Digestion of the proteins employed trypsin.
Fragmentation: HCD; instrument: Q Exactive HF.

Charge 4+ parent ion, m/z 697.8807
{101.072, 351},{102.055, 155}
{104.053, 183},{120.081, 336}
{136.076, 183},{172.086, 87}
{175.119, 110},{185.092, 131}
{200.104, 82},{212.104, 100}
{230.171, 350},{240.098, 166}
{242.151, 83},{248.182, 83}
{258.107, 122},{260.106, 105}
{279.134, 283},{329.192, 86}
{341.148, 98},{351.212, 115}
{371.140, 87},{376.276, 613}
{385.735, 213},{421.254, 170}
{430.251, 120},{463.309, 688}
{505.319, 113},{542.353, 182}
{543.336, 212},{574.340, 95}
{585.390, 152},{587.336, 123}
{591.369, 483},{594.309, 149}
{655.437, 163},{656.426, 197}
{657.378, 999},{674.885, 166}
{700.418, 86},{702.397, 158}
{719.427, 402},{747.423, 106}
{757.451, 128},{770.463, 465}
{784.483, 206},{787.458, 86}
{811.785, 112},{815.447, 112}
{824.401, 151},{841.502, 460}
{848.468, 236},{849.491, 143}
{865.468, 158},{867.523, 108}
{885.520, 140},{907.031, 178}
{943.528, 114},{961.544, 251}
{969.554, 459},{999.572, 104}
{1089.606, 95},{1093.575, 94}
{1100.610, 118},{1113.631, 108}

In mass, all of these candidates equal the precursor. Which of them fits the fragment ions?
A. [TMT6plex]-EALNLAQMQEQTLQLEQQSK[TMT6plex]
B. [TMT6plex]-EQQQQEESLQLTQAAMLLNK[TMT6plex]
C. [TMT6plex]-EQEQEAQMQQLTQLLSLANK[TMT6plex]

Candidate A, [TMT6plex]-EALNLAQMQEQTLQLEQQSK[TMT6plex]. Counting the matched b and y ions gives 13 for A, 1 for B and 1 for C.

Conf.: 99%
Peak annotations:
* 376.276 = y1+
* 463.309 = y2+
* 591.369 = y3+
* 719.427 = y4+
* 848.468 = y5+
* 1089.606 = y7+
* 430.251 = b2+
* 543.336 = b3+
* 657.378 = b4+
* 770.463 = b5+
* 841.502 = b6+
* 969.554 = b7+
* 1100.610 = b8+
* 574.340 = y3-NH3+
* 702.397 = y4-NH3+
* 351.212 = y4-H2O++
* 200.104 = internal-AQ
* 240.098 = internal-QE-H2O
* 242.151 = internal-LQ
* 258.107 = internal-QE
* 260.106 = internal-QM
* 101.072 = imm(Q)
* 102.055 = imm(E)
* 104.053 = imm(M)
* 230.171 = tag ion